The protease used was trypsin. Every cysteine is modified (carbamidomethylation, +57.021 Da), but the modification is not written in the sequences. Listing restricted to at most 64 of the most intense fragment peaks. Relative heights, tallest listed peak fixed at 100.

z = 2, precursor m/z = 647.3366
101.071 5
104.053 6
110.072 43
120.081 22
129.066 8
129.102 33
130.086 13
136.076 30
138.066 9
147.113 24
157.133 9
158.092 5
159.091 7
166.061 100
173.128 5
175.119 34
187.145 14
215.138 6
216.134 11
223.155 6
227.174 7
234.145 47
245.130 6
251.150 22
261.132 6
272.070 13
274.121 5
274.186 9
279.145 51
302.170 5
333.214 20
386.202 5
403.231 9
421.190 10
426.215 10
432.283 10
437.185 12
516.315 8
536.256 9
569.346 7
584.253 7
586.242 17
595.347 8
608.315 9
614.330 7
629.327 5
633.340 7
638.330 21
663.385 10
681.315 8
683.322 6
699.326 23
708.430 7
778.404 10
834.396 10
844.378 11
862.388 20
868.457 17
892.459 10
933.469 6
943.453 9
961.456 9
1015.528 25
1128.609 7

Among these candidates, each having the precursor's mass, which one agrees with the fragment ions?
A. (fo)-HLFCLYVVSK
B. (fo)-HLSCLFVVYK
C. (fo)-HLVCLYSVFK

Candidate A. b and y ions with a match: 16 for A, 5 for B and 5 for C.

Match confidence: 90%
Explained peaks:
- 147.113: y1
- 234.145: y2
- 333.214: y3
- 432.283: y4
- 595.347: y5
- 708.430: y6
- 868.457: y7
- 1015.528: y8
- 1128.609: y9
- 166.061: b1
- 279.145: b2
- 426.215: b3
- 586.242: b4
- 699.326: b5
- 862.388: b6
- 961.456: b7
- 129.102: y1-H2O
- 130.086: y1-NH3
- 216.134: y2-H2O
- 261.132: b2-H2O
- 681.315: b5-H2O
- 844.378: b6-H2O
- 943.453: b7-H2O
- 138.066: a1
- 251.150: a2
- 834.396: a6
- 933.469: a7
- 638.330: p-H2O^2
- 274.121: internal CL
- 421.190: internal LFC
- 437.185: internal CLY
- 536.256: internal CLYV
- 584.253: internal FCLY
- 110.072: imm(H)
- 120.081: imm(F)
- 136.076: imm(Y)